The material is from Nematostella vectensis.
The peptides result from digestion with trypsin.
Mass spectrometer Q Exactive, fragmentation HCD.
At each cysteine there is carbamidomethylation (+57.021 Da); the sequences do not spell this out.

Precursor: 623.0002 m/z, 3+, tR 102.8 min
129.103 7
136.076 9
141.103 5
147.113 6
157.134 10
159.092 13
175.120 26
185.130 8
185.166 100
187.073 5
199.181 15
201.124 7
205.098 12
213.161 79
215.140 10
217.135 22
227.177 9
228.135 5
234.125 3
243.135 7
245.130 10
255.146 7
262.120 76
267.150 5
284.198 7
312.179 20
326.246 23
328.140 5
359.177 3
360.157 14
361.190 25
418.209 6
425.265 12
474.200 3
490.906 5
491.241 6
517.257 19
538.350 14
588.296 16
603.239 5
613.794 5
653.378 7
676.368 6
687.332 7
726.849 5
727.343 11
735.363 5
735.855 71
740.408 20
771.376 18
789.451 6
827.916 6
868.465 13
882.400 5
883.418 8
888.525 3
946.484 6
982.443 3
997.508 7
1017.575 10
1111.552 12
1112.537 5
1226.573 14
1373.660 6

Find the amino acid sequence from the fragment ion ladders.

Given a precursor m/z of 623.0002 and a charge of 3+, the neutral mass equals 1865.979 Da.

y series, reading in from the C-terminus, initial value water plus a proton (19.018):
y1 175.120: +156.102 = R
y2 312.179: +137.059 = H
y3 425.265: +113.086 = L/I
y4 538.350: +113.085 = L/I
y5 653.378: +115.028 = D
y6 740.408: +87.030 = S
y7 868.465: +128.057 = Q
y8 997.508: +129.043 = E
y9 1111.552: +114.044 = N
y10 1226.573: +115.021 = D
y11 1373.660: +147.087 = F
Remainder from the last y ion to MH+: 493.33 = an unread stretch

b ladder as read from the N-terminus, with a proton (1.007) as the base:
b2 213.161: +212.154 = maybe L/I + V; order not shown
b3 326.246: +113.085 = L/I

b 326.246 plus y 1373.660 differs from the neutral mass plus two protons by 168.09 = maybe A + P; order not shown

Combined: [gap 212.154]L[gap 168.09]FDNEQSDLLHR. These steps give only the mass of each gap. L is written for L/I.

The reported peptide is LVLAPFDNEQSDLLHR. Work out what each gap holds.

The gap of 212.154 is LV, calculated 212.152.
The gap of 168.09 is AP, calculated 168.090.
The whole peptide comes to 1865.964 Da, against 1865.979 measured.

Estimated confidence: 0.99
Fragment assignments: 175.120: y1, 312.179: y2, 425.265: y3, 538.350: y4, 653.378: y5, 740.408: y6, 868.465: y7, 997.508: y8, 1111.552: y9, 1226.573: y10, 613.794: y10++, 1373.660: y11, 687.332: y11++, 735.855: y12++, 771.376: y13++, 827.916: y14++, 213.161: b2, 326.246: b3, 726.849: y12-H2O++, 727.343: y12-NH3++, 185.166: a2, 157.134: internal-LA-CO, 185.130: internal-LA, 199.181: internal-LL-CO, 217.135: internal-PF-CO, 227.177: internal-LL, 245.130: internal-PF, 284.198: internal-VLA, 360.157: internal-PFD, 474.200: internal-PFDN, 603.239: internal-PFDNE